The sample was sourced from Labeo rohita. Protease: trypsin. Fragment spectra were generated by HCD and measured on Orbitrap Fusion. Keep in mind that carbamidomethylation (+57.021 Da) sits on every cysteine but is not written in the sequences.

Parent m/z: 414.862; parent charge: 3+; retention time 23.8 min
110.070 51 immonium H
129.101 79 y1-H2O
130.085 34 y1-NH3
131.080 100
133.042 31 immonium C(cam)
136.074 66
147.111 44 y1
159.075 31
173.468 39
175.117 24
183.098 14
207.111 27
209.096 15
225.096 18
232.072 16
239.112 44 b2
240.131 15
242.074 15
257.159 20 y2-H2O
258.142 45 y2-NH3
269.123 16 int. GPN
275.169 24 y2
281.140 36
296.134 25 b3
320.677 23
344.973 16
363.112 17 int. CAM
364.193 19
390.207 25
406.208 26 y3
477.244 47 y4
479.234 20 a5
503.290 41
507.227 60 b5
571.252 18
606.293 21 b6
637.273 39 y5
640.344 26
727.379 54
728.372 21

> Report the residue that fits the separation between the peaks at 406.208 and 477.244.
The difference is 71.036, which corresponds to alanine (A), residue mass 71.037.

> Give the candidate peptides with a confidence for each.
THGPNVCAMQK
ID confidence: confident, 99%
Competing matches: none close
Another precursor seems to contribute: SADGSVSHITNR/3 at m/z 415.21, with b2 = 159.075; y1 = 175.117; y3 = 390.207; y4 = 503.290; y5 = 640.344; y6 = 727.379